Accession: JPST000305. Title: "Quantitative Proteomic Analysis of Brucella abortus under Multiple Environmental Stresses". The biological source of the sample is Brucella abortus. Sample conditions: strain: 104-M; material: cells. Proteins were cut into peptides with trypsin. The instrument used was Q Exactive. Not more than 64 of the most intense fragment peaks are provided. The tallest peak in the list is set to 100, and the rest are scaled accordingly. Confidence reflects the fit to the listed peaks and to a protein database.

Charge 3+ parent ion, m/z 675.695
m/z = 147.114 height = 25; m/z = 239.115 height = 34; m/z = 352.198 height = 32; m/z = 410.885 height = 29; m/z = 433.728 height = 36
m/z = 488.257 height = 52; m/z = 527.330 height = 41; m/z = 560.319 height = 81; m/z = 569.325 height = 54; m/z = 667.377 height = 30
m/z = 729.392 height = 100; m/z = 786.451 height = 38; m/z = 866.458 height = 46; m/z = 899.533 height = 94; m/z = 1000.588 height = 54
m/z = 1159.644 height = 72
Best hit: HEIRPENVLAHSDIAPAR [possible, 60%]
Observed mass: 2024.063 Da
Annotated peaks:
239.115 → a2
352.198 → a3
433.728 → y8++
488.257 → b8++
527.330 → y5
729.392 → y7
866.458 → y8
1159.644 → b10